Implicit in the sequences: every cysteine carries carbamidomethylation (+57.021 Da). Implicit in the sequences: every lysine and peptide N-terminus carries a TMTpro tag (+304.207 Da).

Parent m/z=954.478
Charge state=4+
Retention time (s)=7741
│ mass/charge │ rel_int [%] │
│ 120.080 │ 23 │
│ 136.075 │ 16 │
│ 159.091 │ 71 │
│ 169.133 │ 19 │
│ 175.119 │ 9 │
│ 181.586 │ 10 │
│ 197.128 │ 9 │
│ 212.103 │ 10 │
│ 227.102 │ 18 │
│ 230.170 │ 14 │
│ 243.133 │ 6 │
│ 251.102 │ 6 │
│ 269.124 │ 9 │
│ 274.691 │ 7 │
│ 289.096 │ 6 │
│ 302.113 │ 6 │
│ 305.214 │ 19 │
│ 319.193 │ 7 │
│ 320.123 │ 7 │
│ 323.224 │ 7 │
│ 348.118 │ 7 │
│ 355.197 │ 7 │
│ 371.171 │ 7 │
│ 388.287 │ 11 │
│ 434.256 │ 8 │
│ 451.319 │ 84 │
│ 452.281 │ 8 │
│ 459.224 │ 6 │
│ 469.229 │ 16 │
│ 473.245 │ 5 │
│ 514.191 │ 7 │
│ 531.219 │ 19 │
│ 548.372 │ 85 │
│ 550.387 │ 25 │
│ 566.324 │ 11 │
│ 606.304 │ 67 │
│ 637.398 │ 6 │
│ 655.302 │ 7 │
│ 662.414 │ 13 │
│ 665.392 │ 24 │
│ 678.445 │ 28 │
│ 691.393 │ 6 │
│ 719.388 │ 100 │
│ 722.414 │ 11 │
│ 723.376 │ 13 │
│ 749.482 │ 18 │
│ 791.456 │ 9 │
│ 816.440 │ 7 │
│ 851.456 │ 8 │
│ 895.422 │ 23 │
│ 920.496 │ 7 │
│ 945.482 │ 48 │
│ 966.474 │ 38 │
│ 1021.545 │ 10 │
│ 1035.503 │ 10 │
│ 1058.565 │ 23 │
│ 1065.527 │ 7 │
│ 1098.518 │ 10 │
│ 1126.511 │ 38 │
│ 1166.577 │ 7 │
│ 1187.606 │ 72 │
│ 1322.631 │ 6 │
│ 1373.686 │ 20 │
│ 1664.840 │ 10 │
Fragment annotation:
451.319: y1 +K
548.372: y2 +P
274.691: y2^2+
662.414: y3 +N
791.456: y4 +E
920.496: y5 +E
1021.545: y6 +T
1664.840: y12
434.256: b1 +E
606.304: b3 +GD
719.388: b4 +I
816.440: b5 +P
945.482: b6 +E
1058.565: b7 +I
1187.606: b8 +E
1373.686: b9 +W
691.393: a4
212.103: internal-PN
227.102: internal-PE
243.133: internal-EI
251.102: internal-SY
269.124: internal-PNG
302.113: internal-WD
320.123: internal-GFD
469.229: internal-PEIE
531.219: internal-PNGFD
655.302: internal-PEIEW
120.080: F immonium
136.075: Y immonium
159.091: W immonium
305.214: intact tag
Potential peptides: {"EGDIPEIEWWDSYIIPNGFDLTEENPK": "almost certain"}
PTMs: only the fixed ones
Bonds covered: 15 of 26
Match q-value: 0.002
Species: Mus musculus
Observed mass: 3813.883 Da
Stretches of unproven order: G2-D3, W10-I15, P16-L21

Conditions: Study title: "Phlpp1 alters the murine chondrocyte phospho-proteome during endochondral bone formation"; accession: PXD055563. Organism of origin: Mus musculus. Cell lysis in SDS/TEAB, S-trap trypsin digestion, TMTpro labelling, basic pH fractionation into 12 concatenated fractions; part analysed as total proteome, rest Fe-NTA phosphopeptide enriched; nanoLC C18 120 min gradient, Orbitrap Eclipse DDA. Conditions of this sample: material: chondrocytes; extract: total protein (unenriched); fraction: 09. Proteolytic enzyme: trypsin.